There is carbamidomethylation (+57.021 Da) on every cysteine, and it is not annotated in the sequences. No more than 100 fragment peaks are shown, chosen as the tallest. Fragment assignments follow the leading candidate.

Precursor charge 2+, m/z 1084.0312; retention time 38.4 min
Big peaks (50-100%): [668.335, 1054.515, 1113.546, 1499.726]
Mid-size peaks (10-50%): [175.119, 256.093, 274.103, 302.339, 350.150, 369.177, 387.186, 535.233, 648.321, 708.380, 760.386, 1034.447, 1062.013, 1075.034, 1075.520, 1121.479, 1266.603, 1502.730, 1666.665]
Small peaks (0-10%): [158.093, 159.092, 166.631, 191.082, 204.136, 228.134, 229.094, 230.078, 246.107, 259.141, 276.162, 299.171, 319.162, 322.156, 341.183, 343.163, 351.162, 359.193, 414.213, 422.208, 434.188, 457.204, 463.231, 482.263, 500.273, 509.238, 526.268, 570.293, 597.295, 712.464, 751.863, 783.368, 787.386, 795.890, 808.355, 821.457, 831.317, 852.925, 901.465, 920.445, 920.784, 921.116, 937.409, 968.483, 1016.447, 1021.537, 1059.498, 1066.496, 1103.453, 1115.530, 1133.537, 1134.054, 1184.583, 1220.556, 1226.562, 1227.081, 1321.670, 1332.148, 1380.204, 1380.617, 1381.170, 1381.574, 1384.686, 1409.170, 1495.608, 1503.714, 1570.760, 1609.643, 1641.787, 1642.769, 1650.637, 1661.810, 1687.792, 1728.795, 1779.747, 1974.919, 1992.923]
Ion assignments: 175.119 y1 +R; 276.162 y2 +T; 526.268 y4 +SY; 597.295 y5 +A; 668.335 y6 +A; 783.368 y7 +D; 1054.515 y10 +ATV; 1266.603 y12 +PD; 760.386 y14^2 +PR; 795.890 y15^2 +A; 852.925 y16^2 +N; 350.150 b2 +YW; 463.231 b3 +L; 648.321 b5 +NA; 901.465 b7 +PR; 1113.546 b9 +PD; 1184.583 b10 +A; 1384.686 b12 +TV; 1499.726 b13 +D; 1570.760 b14 +A; 1641.787 b15 +A; 1992.923 b18 +SYT; 158.093 y1-NH3; 259.141 y2-NH3; 422.208 y3-NH3; 509.238 y4-NH3; 1502.730 y14-NH3; 751.863 y14-NH3^2; 787.386 y15-NH3^2; 1687.792 y16-NH3; 1974.919 b18-H2O; 322.156 a2; 1075.034 precursor-H2O^2; 1075.520 precursor-NH3^2; 228.134 internal LN; 299.171 internal LNA; 387.186 internal DATV; 414.213 internal WLN; 159.092 immonium W
Top hit: YWLNAPRPDATVDAASYTR, confident
Calculated monoisotopic mass: 2166.0494 Da | Explained intensity: 58% | Backbone bonds with an ion: 13 of 18 | Observed mass: 2166.048 Da | Stretches of unproven order: Y1-W2, P6-R7, P8-D9, T11-V12, S16-Y17

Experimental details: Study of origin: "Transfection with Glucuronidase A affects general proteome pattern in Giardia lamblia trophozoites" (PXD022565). Species: Giardia duodenalis assemblage B. The sample: strain: WBC6; material: trophozoites; genotype: wild type (untransfected); medium: modified TYI-S-33. The digest was prepared with trypsin. Fragment spectra were generated by HCD and measured on Q Exactive HF.